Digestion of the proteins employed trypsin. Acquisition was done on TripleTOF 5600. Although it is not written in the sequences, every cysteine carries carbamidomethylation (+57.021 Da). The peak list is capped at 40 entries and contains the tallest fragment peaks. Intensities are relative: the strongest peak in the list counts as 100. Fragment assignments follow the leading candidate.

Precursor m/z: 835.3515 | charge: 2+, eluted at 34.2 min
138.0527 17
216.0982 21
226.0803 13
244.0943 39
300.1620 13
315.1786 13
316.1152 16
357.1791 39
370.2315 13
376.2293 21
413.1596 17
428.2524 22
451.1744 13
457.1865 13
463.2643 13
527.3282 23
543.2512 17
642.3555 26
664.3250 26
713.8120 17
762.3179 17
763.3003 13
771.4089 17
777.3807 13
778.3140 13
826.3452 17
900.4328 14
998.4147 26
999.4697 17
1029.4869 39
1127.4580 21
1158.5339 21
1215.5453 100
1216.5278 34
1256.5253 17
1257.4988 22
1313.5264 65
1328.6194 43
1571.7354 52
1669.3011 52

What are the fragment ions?
413.1596 is y3 +S(ph)AR | 998.4147 is y8 | 1127.4580 is y9 +E | 1256.5253 is y10 +E | 1313.5264 is y11 +G | 713.8120 is y12^2 +I | 244.0943 is b2 +NE | 357.1791 is b3 +I | 543.2512 is b5 +GE | 315.1786 is y3-H3PO4 | 527.3282 is y5-H3PO4 | 642.3555 is y6-H3PO4 | 771.4089 is y7-H3PO4 | 900.4328 is y8-H3PO4 | 1029.4869 is y9-H3PO4 | 1158.5339 is y10-H3PO4 | 1215.5453 is y11-H3PO4 | 1328.6194 is y12-H3PO4 | 226.0803 is b2-H2O | 216.0982 is a2 | 826.3452 is parent-H2O^2 | 316.1152 is GEE internal

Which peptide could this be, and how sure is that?
NEIGEEEEDVLS(ph)AR [almost certain, 99%]

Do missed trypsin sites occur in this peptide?
There are none.

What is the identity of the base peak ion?
For m/z 1215.5453, the assignment is y11-H3PO4: the last 11 residues (GEEEEDVLSAR), charge 1+ after loss of phosphoric acid.

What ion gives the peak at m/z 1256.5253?
The ion y10 accounts for m/z 1256.5253: the last 10 residues (EEEEDVLSAR), charge 1+.

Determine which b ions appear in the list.
b2, b3 and b5.